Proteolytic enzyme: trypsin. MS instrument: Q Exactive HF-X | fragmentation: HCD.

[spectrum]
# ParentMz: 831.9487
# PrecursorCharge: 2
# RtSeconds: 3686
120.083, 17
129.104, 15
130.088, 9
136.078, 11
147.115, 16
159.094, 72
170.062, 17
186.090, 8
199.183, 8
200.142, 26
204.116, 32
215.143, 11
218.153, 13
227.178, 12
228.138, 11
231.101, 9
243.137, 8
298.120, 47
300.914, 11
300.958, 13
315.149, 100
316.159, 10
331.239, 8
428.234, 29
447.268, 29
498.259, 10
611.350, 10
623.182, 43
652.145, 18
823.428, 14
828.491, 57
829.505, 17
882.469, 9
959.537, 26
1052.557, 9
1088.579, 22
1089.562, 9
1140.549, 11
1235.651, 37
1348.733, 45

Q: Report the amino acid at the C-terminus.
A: The residue is lysine (K).

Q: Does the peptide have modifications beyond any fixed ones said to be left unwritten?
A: No, none.

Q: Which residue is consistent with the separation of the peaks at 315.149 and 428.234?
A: The match is leucine or isoleucine (L/I): gap 113.085, residue mass 113.084.

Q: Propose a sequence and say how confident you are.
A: WQLFEMPAETVIAK
Estimated probability: 90%

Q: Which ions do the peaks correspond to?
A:
ion	m/z
F immonium	120.083
y1-H2O	129.104
y1-NH3	130.088
y1	147.115
W immonium	159.094
y2-H2O	200.142
y2	218.153
internal ET	231.101
b2-NH3	298.120
b2	315.149
y3	331.239
b3	428.234
internal PAETV	498.259
internal PAETVI	611.350
precursor-NH3++	823.428
y8	828.491
y9	959.537
y10	1088.579
y11	1235.651
y12	1348.733

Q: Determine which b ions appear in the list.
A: b2 and b3.

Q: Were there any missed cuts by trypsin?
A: The peptide contains none.

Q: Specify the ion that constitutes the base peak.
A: The ion b2 gives the peak at m/z 315.149; it corresponds to the first 2 residues (WQ), charge 1+.